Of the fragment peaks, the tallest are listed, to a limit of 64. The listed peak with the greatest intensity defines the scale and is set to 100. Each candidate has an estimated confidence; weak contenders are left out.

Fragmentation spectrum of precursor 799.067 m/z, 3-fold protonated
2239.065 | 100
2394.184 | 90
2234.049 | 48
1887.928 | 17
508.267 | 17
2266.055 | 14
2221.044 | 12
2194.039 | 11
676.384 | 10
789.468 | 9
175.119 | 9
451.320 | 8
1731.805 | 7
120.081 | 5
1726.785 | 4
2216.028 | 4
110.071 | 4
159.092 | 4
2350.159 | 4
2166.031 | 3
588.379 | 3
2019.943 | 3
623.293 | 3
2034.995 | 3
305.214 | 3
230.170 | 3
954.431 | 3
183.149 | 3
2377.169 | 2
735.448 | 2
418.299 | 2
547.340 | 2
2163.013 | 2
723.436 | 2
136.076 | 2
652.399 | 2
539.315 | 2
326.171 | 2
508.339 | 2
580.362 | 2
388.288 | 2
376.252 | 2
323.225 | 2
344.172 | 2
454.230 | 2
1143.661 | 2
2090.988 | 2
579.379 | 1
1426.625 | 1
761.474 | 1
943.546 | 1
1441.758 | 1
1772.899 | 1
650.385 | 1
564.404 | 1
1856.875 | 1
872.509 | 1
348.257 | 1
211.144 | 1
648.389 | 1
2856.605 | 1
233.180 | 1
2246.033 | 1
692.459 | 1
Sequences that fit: {"(+304.21)-AYIATQGPLAETTEDFWR plus a sodium ion in place of a proton (+21.982 Da), site not determined": "90%"}
Neutral mass: 2394.179 Da
Interpreted peaks: 175.119 [y1], 508.267 [y3], 623.293 [y4], 954.431 [y7], 1856.875 [y16], 2019.943 [y17], 376.252 [b1], 539.315 [b2], 652.399 [b3], 723.436 [b4], 1441.758 [b11], 1772.899 [b14], 1887.928 [b15], 2034.995 [b16], 344.172 [y2-17], 1426.625 [y12-17], 348.257 [a1], 120.081 [imm(F)], 136.076 [imm(Y)], 159.092 [imm(W)], 305.214 [intact tag]

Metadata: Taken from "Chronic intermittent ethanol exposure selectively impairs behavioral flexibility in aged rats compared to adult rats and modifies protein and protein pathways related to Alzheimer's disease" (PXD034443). Species of origin: Rattus norvegicus. Recorded for this sample: material: hippocampus; time: young adult (8 weeks old at start); tmt mix: ethanol gavage and water gavage rats; fraction: 24. Protease used: trypsin. For these measurements the instrument was Q Exactive HF.